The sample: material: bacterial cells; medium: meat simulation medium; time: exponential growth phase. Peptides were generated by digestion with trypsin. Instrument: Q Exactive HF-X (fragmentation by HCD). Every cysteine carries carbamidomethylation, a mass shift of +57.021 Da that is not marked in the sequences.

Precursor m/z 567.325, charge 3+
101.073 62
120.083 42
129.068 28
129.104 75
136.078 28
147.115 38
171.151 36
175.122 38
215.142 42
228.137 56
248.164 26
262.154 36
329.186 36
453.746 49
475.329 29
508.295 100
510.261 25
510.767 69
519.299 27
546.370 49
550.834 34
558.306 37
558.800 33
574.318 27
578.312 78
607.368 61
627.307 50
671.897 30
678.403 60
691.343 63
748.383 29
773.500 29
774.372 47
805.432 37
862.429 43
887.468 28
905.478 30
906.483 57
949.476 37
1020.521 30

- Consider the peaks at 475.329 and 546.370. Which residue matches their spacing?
  Observed difference: 71.041. Matching residue: alanine (A). Residue mass: 71.037.

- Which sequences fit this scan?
  AGTQEIAQQNLASLKK
Posterior probability: 99%

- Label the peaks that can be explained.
  147.115  y1+
475.329  y4+
546.370  y5+
773.500  y7+
550.834  y10++
671.897  y12++
129.068  b2+
129.104  y1-H2O+
101.073  a2+